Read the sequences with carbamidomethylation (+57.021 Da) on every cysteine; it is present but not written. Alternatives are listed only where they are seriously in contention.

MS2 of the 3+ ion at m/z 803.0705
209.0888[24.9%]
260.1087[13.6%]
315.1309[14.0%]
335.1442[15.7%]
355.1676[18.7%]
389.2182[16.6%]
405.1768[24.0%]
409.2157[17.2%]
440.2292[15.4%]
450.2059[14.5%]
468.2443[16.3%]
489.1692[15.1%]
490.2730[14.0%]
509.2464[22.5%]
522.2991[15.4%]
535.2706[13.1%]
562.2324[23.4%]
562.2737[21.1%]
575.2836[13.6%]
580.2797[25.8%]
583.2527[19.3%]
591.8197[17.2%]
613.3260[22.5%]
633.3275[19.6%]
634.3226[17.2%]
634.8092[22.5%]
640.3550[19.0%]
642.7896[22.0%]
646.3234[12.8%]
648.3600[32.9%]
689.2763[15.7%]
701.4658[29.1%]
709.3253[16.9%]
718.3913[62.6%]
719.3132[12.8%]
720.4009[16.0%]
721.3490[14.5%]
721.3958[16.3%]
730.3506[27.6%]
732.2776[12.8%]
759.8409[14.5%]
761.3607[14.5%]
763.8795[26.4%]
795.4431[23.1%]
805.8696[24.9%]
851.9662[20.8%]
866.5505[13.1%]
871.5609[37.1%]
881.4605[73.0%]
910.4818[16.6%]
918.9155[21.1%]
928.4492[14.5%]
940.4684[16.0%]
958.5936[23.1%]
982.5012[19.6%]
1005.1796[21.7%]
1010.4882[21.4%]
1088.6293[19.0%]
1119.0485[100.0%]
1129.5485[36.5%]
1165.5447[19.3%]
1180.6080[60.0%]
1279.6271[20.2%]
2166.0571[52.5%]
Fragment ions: b4 389.2182, int AFGE 405.1768, b6 575.2836, b7 646.3234, y6 718.3913, b14^2 763.8795, y7 881.4605, y8 982.5012, b18^2 1010.4882, y19^2 1119.0485, y18 2166.0571
Peptide call: AVAFGEALKDEFFTYAMQLQK 99%
Molecular formula: C112H167N25O32S
Error: -1.4 ppm
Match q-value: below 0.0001
Protein match: Serine hydroxymethyltransferase (glyA, A5FEF4)
Location: 279-299
Observed mass: 2406.190 Da
Stretches of unproven order: A1-V2, G5-E6, L8-F13, A16-Q18, L19-K21

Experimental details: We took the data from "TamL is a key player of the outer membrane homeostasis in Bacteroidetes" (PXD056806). Taxonomy: Flavobacterium johnsoniae. Sample conditions: medium: CYE medium. Protease used: trypsin. Note that the instrument was timsTOF Pro.